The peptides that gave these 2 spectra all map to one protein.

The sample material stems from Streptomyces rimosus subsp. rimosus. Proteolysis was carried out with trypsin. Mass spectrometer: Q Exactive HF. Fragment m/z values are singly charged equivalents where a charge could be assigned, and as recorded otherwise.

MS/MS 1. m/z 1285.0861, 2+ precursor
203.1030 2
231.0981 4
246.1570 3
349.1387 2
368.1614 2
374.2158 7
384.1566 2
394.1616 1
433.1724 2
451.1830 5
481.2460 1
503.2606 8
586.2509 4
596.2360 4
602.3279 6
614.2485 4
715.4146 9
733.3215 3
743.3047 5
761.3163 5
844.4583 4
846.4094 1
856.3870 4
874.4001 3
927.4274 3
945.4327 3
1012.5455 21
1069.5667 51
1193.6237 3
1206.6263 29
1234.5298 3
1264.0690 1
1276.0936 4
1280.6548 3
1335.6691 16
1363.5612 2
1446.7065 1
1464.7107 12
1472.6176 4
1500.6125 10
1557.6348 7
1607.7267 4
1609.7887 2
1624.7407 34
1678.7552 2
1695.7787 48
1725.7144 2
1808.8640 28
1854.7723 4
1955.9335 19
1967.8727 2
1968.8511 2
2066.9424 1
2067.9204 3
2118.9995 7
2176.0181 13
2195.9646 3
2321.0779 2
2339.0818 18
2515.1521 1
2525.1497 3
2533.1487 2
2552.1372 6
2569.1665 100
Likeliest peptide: TEYGYFLAC(cam)EEHGPAELVEQAR, 99%
Assignments: 203.10 a2, 231.10 b2, 246.16 y2, 368.16 GYF internal, 374.22 y3, 384.16 YGY internal, 394.16 b3, 433.17 b4-18, 451.18 b4, 481.25 GYFL internal, 503.26 y4, 586.25 a5, 596.24 b5-18, 602.33 y5, 614.25 b5, 715.41 y6, 733.32 a6, 743.30 b6-18, 761.32 b6, 844.46 y7, 846.41 a7, 856.39 b7-18, 874.40 b7, 927.43 b8-18, 945.43 b8, 1012.55 y9, 1069.57 y10, 1206.63 y11, 1276.09 prec-18^2, 1335.67 y12, 1363.56 b11, 1446.71 y13-18, 1464.71 y13, 1472.62 a12, 1500.61 b12, 1557.63 b13, 1607.73 y14-17, 1624.74 y14, 1678.76 y15-17, 1695.78 y15, 1725.71 b15, 1808.86 y16, 1854.77 b16, 1955.93 y17, 2119.00 y18, 2176.02 y19, 2195.96 b19, 2321.08 y20-18, 2339.08 y20, 2569.17 prec

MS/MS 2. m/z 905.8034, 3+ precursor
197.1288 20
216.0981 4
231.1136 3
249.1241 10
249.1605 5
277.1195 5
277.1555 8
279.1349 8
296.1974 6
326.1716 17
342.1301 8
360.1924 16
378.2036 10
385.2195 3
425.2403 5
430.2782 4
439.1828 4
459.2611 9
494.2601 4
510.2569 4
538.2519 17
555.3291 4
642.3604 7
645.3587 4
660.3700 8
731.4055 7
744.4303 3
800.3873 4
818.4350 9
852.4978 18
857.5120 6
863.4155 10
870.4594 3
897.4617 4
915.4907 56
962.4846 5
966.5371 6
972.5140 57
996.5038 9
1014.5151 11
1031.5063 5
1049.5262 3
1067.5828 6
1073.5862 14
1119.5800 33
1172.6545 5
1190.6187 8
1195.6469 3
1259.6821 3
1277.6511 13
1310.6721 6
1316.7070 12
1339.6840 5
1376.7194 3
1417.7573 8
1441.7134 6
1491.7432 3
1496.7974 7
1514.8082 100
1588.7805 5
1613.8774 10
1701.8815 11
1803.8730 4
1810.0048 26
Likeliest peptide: LYTVPDEPVPIDVSAFGPSATELAAR, 99%
Assignments: 197.13 VP internal, 249.16 a2, 277.16 b2, 326.17 EPV internal, 342.13 PDE internal, 360.19 b3-18, 378.20 b3, 425.24 VPID internal, 430.28 y4, 439.18 PDEP internal, 459.26 b4-18, 538.25 PDEPV internal, 642.36 y6-18, 660.37 y6, 731.41 y7, 800.39 b7-18, 818.44 y8, 915.49 y9, 972.51 y10, 996.50 b9-18, 1014.52 b9, 1119.58 y11, 1190.62 y12, 1277.65 y13, 1339.68 b12, 1376.72 y14, 1491.74 y15, 1701.88 y17

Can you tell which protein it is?
F420-dependent glucose-6-phosphate dehydrogenase (fgd4, A0ABY3YWL5).

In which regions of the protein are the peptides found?
TEYGYFLACEEHGPAELVEQAR (2-23), LYTVPDEPVPIDVSAFGPSATELAAR (157-182).

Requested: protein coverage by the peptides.
A total of 48 of 318 residues (15%).